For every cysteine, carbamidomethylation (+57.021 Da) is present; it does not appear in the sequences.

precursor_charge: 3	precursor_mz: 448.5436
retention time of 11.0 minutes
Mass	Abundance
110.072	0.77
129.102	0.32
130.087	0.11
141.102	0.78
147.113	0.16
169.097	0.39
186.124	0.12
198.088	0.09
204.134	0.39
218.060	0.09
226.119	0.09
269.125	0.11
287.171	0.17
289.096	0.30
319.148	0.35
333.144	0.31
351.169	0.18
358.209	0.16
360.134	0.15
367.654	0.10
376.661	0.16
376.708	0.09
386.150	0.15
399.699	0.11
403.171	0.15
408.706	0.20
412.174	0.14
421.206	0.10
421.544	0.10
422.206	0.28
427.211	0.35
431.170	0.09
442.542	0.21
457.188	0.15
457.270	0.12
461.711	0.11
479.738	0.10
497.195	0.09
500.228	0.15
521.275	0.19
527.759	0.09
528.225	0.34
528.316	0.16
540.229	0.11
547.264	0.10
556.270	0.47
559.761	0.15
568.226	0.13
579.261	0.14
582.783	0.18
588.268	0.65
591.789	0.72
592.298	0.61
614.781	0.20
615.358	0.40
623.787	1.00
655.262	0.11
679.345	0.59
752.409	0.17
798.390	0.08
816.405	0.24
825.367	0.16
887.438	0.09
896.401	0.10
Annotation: imm H (110.072), y1-H2O (129.102), y1-NH3 (130.087), a2 (141.102), y1 (147.113), b2 (169.097), y2-H2O (186.124), y2 (204.134), GC internal (218.060), b3 (226.119), y3-CH4SO (287.171), AGC internal (289.096), b7^2+ (333.144), y3 (351.169), y4-CH4SO (358.209), AGCA internal (360.134), b8-H2O^2+ (367.654), b8^2+ (376.661), y8-CH4SO^2+ (376.708), b4 (386.150), y8-H2O^2+ (399.699), b9-H2O^2+ (403.171), y8^2+ (408.706), y4 (422.206), precursor-CH4SO^3+ (427.211), precursor-H2O^3+ (442.542), b5 (457.188), y5-CH4SO (457.270), b10^2+ (461.711), y10^2+ (479.738), a6 (500.228), y5 (521.275), y11-CH4SO^2+ (527.759), b6 (528.225), y6-CH4SO (528.316), y12-CH4SO^2+ (556.270), y11^2+ (559.761), y12-H2O^2+ (579.261), y12^2+ (588.268), y13-CH4SO^2+ (591.789), y13-CH4SO^2+ M+1 (592.298), y13-H2O^2+ (614.781), y13^2+ (623.787), y7 (679.345), y8-CH4SO (752.409), y8-H2O (798.390), y8 (816.405), y9 (887.438)
Top hit: PAGCAAHSAVAM[+15.9949]GK (confident)
Mods: oxidation on M12; Calculated monoisotopic mass: 1342.6122 Da; Share of listed intensity explained: 84%; Observed mass: 1342.609 Da; Residues the ladder does not order: none

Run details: The sample: run type: standard; material: synthetic tryptic peptide pool. Setup: Orbitrap Fusion ETD, HCD. The peptides are synthetic standards.